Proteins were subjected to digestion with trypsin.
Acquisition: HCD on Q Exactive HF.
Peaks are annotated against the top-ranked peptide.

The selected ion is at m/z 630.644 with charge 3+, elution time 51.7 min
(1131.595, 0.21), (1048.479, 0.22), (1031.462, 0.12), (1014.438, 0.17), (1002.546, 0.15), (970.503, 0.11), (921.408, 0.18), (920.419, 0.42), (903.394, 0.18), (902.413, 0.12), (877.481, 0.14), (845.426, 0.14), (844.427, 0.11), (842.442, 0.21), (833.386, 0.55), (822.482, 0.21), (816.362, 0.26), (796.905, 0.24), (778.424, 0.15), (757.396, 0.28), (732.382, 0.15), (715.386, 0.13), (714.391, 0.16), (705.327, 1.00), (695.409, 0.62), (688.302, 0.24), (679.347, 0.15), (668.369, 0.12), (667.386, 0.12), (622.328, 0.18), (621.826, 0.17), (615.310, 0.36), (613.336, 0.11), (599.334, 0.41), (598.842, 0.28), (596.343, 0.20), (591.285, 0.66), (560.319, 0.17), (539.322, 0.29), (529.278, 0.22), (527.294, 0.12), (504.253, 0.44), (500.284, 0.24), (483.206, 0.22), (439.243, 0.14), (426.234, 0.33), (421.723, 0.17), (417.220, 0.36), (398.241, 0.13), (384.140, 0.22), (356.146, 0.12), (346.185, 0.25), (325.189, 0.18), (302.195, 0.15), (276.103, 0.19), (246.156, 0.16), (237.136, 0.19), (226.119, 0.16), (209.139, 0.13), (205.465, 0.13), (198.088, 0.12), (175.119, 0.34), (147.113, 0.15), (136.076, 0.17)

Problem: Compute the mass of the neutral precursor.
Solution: Take the m/z, subtract 1.00728, multiply what remains by 3, and you get 1888.910 Da.

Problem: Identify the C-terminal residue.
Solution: R, arginine.

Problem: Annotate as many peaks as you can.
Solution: 175.119 (y1), 346.185 (y3), 417.220 (y4), 504.253 (y5), 591.285 (y6), 705.327 (y7), 833.386 (y8), 920.419 (y9), 1048.479 (y10), 426.234 (b4), 539.322 (b5), 596.343 (b6), 695.409 (b7), 842.442 (b8), 970.503 (b9), 688.302 (y7-NH3), 816.362 (y8-NH3), 902.413 (y9-H2O), 903.394 (y9-NH3), 398.241 (a4), 226.119 (internal PQ), 276.103 (internal M[+15.9949]Q), 325.189 (internal PQV)

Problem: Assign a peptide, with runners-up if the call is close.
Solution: {"TPQVIGVM[+15.9949]QSQNSSAGNR": "99%"}

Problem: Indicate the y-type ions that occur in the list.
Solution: y1, y3, y4, y5, y6, y7, y8, y9 and y10.

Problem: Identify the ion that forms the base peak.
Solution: Identity of m/z 705.327: y7 - the last 7 residues (NSSAGNR), charge 1+.

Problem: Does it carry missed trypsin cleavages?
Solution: There are none.